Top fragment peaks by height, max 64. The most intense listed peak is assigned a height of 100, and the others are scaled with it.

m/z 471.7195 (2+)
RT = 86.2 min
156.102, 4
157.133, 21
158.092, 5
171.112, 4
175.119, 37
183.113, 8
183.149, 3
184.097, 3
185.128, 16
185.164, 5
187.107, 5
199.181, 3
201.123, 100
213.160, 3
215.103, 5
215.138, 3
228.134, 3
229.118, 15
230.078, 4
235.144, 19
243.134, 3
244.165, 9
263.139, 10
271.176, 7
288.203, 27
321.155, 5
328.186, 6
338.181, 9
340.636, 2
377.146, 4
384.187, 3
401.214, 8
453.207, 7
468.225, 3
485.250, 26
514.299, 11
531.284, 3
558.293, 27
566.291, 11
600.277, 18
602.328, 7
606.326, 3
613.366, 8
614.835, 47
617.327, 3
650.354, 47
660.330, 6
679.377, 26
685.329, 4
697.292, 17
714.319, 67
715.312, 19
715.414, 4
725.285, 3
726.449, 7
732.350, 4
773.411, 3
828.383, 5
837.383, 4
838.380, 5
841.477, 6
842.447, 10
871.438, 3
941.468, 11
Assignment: DLNDFYR
P(correct): 0.99
Alternative assignments: none
Mods: none
Precursor mass error: +0.2 ppm
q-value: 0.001
Species: Aquifex aeolicus
Neutral mass: 941.424 Da
Cleavage: one end was not made by the enzyme
Ions assigned: y1-NH3 (158.092), y1 (175.119), a2 (201.123), b2 (229.118), y2-NH3 (321.155), y2 (338.181), internal NDF (377.146), y3-NH3 (468.225), y3 (485.250), y4 (600.277), y5-NH3 (697.292), y5 (714.319)

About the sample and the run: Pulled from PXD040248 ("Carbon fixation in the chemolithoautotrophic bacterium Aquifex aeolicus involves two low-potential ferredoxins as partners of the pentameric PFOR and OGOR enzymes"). Derived from Aquifex aeolicus. Conditions of this sample: strain: VF5; material: cells; medium: SME mineral medium with thiosulfate under H2/CO2; time: late exponential phase; extract: total protein extract (5% SDS), S-Trap digestion. The digest was prepared with trypsin. Fragment spectra were generated by HCD and measured on Q Exactive.